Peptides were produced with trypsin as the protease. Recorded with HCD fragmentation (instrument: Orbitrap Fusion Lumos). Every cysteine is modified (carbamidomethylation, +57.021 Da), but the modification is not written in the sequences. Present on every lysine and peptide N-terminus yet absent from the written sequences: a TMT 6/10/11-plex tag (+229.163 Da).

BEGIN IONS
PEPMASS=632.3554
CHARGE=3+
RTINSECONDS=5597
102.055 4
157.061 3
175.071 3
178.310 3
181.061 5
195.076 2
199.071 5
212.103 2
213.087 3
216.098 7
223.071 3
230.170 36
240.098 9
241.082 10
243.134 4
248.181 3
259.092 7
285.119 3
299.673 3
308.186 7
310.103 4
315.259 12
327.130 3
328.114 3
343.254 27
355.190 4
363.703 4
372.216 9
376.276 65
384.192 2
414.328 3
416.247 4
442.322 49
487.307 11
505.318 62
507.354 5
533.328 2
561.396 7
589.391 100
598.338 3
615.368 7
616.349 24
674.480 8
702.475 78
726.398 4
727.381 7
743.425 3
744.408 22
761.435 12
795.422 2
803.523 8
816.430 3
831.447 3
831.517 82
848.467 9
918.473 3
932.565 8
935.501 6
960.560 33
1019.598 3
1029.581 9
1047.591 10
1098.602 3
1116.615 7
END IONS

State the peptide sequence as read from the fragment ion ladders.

A precursor at m/z 632.3554 with charge 3+ means a neutral mass of 1894.044 Da.

We read the y series from the C-terminus, starting from water plus a proton (19.018):
y1 376.276: +357.258 = K(+229.16)
y2 505.318: +129.042 = E
y4 761.435: +256.117 = possibly Q + Q
y5 848.467: +87.032 = S
y6 935.501: +87.034 = S
What remains between the final y ion and the whole peptide (MH+)? 959.55 = a gap that this step does not resolve

b series, N-terminal residue first, counted from a proton (1.007):
b1 343.254: +342.247 = L/I with the terminal +229.16
b2 442.322: +99.068 = V
b3 589.391: +147.069 = F
b4 702.475: +113.084 = L/I
b5 831.517: +129.042 = E
b6 960.560: +129.043 = E
b7 1047.591: +87.031 = S

Sequence with mass gaps: LVFLEESS[256.117 Da]EK. L = Leu or Ile.

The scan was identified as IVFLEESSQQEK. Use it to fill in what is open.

QQ accounts for the 256.117 gap (calc. 256.117).
Whole peptide: calculated 1894.045 Da, measured 1894.044.

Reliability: 0.99
Fragment assignments:
* 376.276 = y1+
* 505.318 = y2+
* 761.435 = y4+
* 848.467 = y5+
* 935.501 = y6+
* 343.254 = b1+
* 442.322 = b2+
* 589.391 = b3+
* 702.475 = b4+
* 831.517 = b5+
* 960.560 = b6+
* 1047.591 = b7+
* 487.307 = y2-H2O+
* 615.368 = y3-H2O+
* 616.349 = y3-NH3+
* 308.186 = y3-H2O++
* 743.425 = y4-H2O+
* 744.408 = y4-NH3+
* 372.216 = y4-H2O++
* 831.447 = y5-NH3+
* 918.473 = y6-NH3+
* 1029.581 = b7-H2O+
* 1116.615 = b8-H2O+
* 315.259 = a1+
* 414.328 = a2+
* 561.396 = a3+
* 674.480 = a4+
* 803.523 = a5+
* 932.565 = a6+
* 1019.598 = a7+
* 157.061 = internal SS-H2O
* 175.071 = internal SS
* 216.098 = internal SQ
* 241.082 = internal EE-H2O
* 243.134 = internal LE
* 259.092 = internal EE
* 102.055 = E immonium
* 230.170 = whole tag